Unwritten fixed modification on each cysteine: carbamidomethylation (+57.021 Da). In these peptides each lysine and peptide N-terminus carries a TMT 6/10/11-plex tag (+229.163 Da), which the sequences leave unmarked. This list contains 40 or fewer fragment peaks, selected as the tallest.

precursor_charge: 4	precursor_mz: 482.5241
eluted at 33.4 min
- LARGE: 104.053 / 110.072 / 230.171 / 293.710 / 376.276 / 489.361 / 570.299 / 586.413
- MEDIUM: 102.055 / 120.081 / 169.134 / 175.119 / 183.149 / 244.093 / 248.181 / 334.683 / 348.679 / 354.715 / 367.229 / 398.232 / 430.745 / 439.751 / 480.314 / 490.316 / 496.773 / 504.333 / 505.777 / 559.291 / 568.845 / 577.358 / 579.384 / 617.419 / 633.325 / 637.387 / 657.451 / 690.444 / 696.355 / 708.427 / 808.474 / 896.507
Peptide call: HLVESTNEMAPLK
Confidence: 0.99
Alternative assignments: -
Modified residues: only the fixed ones; Monoisotopic mass: 1926.0650 Da; Explained intensity: 70%; Order not shown by the fragments: none
Peak identities: 376.28 y1, 586.41 y3, 489.36 y2, 230.17 cleaved tag, 110.07 imm H, 570.30 b8 2+, 104.05 imm M, 293.71 y3 2+, 708.43 b4, 579.38 b3, 480.31 b2, 354.72 b4 2+, 102.06 imm E, 496.77 b7-H2O 2+, 439.75 b6-H2O 2+, 505.78 b7 2+, 367.23 b1, 244.09 int(NE), 657.45 y4, 398.23 b5 2+, 896.51 b6

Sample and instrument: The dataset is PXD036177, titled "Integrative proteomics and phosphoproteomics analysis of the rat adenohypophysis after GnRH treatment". Sample from Rattus norvegicus. Experimental condition: material: adenohypophysis; multiplexed conditions: negative control and GnRH (gonadorelin) treated. The enzyme used for digestion was trypsin. The instrument was Q Exactive HF, and the fragmentation method was HCD.